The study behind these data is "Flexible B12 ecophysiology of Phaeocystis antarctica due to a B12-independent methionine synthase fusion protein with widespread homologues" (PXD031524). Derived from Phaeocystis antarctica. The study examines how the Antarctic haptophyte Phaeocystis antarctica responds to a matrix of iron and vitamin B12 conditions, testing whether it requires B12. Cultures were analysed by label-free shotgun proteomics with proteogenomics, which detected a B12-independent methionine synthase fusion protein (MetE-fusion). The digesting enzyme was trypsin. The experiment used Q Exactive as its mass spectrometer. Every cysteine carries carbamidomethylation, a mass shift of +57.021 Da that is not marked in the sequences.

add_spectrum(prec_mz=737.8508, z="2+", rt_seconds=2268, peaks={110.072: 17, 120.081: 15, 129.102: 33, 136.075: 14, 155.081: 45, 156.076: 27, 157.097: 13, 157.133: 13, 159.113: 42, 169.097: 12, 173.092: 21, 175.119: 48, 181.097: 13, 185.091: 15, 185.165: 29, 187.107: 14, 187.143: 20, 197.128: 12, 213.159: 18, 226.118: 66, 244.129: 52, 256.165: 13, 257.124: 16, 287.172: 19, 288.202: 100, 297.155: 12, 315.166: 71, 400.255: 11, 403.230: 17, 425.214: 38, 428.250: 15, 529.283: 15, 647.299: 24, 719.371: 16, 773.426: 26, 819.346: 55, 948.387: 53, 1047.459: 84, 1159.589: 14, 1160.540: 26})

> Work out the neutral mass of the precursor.
Multiplying (m/z − 1.00728) by 2 gives a neutral mass of 1473.687 Da.

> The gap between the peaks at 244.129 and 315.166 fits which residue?
Between the peaks lies a gap of 71.037, matching alanine (A), for which the residue mass is 71.037.

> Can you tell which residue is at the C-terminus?
R (arginine).

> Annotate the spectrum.
155.081 → b2-18
173.092 → b2
175.119 → y1
185.165 → int. IV-28
213.159 → int. IV
226.118 → b3-18
244.129 → b3
256.165 → int. AAI
287.172 → a4
288.202 → y2
297.155 → b4-18
315.166 → b4
400.255 → a5
403.230 → y3
428.250 → b5
647.299 → y5
819.346 → y7
948.387 → y8
1047.459 → y9
1160.540 → y10

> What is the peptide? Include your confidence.
ATAAIVEGDEDDIR (confidence 90%)

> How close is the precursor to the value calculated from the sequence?
The m/z calculates to 737.8546, so the error is -5.2 ppm.

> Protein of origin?
Tim44-like domain-containing protein (PANT1444_LOCUS4196, A0A7S0HDP5), residues 254 to 267.

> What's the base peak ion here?
m/z 288.202, ion y2, the last 2 residues (IR), charge 1+.